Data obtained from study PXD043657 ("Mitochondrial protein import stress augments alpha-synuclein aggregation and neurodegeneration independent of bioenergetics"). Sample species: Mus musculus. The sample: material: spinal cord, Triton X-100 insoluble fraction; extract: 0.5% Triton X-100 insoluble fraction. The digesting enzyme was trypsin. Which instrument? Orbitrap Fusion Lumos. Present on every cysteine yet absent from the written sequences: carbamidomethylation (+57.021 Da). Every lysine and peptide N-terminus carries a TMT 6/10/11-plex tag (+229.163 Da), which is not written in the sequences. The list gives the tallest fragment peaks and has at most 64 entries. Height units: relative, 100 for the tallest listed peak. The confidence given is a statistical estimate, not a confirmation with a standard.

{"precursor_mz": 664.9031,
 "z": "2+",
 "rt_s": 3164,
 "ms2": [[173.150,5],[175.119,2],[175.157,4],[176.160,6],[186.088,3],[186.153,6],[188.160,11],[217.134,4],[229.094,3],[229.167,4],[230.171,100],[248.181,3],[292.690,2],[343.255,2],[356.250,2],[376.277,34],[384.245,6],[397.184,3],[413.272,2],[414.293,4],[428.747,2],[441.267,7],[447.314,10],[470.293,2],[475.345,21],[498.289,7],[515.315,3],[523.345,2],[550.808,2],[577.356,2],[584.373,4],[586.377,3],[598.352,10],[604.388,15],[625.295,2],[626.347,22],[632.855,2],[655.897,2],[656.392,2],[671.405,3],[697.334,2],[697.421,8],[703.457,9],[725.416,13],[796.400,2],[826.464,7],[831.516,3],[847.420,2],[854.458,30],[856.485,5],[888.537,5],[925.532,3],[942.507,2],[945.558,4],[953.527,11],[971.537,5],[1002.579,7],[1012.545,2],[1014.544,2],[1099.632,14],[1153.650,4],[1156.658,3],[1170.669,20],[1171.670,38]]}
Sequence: PGGGQVEVK, 0.99
PTMs: only the fixed ones; Mass error: +3.8 ppm; Explained intensity: 64%; Taxon: Mus musculus
Ion assignments: 376.277: y1; 475.345: y2; 604.388: y3; 703.457: y4; 831.516: y5; 888.537: y6; 945.558: y7; 1002.579: y8; 384.245: b2; 441.267: b3; 498.289: b4; 626.347: b5; 725.416: b6; 854.458: b7; 953.527: b8; 586.377: y3-18; 356.250: a2; 413.272: a3; 470.293: a4; 598.352: a5; 697.421: a6; 826.464: a7; 925.532: a8; 655.897: p-18^2+; 656.392: p-17^2+; 230.171: intact tag